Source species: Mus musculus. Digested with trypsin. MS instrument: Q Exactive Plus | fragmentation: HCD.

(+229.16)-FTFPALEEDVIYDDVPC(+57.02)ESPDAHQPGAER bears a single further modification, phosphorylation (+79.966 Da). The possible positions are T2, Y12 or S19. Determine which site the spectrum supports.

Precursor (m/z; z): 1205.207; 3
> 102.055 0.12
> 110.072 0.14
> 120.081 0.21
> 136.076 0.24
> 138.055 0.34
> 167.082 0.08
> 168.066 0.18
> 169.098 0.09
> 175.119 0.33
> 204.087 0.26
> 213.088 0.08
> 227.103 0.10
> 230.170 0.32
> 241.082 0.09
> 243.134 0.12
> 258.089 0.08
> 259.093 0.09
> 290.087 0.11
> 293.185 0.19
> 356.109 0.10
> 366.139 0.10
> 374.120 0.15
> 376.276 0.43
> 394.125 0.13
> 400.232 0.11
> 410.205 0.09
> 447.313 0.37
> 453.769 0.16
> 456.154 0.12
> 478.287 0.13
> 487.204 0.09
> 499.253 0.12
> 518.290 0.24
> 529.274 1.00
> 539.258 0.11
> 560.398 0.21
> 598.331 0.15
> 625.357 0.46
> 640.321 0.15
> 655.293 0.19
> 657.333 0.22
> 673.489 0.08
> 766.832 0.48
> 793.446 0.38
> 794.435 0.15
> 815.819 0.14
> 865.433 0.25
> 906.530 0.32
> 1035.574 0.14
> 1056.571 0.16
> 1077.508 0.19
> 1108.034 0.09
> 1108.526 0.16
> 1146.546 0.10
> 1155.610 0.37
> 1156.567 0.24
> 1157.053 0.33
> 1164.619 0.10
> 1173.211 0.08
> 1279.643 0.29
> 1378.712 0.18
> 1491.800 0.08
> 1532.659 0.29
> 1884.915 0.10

y14++ at 815.819 and b14+ at 1884.915 can be explained by S19 but not by Y12. The signal assigned to b3+ at 625.357, b5+ at 793.446 and b6+ at 906.530 is compatible with S19 and not with T2. The modification is located at S19, i.e. (+229.16)-FTFPALEEDVIYDDVPC(+57.02)ES(+79.97)PDAHQPGAER.

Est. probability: 99%
Marked peaks: 102.055 is imm E | 110.072 is imm H | 120.081 is imm F | 136.076 is imm Y | 169.098 is internal PA | 175.119 is y1+ | 213.088 is internal PD | 230.170 is tag ion | 241.082 is internal EE-H2O | 243.134 is internal LE | 259.093 is internal EE | 356.109 is internal EED-H2O | 374.120 is internal EED | 394.125 is internal YDD | 478.287 is b2+ | 487.204 is internal LEED | 529.274 is y5+ | 539.258 is y10++ | 625.357 is b3+ | 655.293 is internal PALEED | 657.333 is y6+ | 766.832 is y14-H3PO4++ | 793.446 is b5+ | 815.819 is y14++ | 865.433 is y8+ | 906.530 is b6+ | 1035.574 is b7+ | 1077.508 is y10+ | 1164.619 is b8+ | 1279.643 is b9+ | 1378.712 is b10+ | 1491.800 is b11+ | 1532.659 is y14-H3PO4+ | 1884.915 is b14+